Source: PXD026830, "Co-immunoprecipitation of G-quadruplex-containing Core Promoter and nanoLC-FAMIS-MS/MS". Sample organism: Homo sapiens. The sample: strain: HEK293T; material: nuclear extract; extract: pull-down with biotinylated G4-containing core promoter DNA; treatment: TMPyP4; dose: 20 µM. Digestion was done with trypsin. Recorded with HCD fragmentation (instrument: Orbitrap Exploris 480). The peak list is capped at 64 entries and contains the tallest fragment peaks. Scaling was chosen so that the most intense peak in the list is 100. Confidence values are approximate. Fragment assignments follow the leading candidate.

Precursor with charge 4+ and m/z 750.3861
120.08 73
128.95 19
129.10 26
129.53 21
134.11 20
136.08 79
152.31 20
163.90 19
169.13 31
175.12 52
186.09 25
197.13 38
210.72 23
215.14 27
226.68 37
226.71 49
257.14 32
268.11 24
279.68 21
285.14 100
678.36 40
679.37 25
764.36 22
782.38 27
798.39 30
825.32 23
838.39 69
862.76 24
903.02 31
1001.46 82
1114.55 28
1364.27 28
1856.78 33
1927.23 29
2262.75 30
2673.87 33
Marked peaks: [(175.12, "y1"), (678.36, "y5"), (838.39, "y6"), (1001.46, "y7"), (1114.55, "y8"), (285.14, "b2"), (257.14, "a2"), (186.09, "internal NA"), (120.08, "Imm-F"), (136.08, "Imm-Y")]
Interpretation: FHPLQEHVVKEELLNALYC[Carbamidomethyl]EFINR
Estimated probability: 90%
Modifications: carbamidomethylation on C19; Calculated monoisotopic mass: 2997.5171 Da; Precursor mass error: -0.6 ppm; Intensity explained: 45%; Cleavages seen: 6 of 23; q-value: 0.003; Protein match: Transcription elongation factor SPT6 (SUPT6H, Q7KZ85); Measured neutral mass: 2997.515 Da; Order not fixed by the main ion series: F1-H2, P3-A16, E20-N23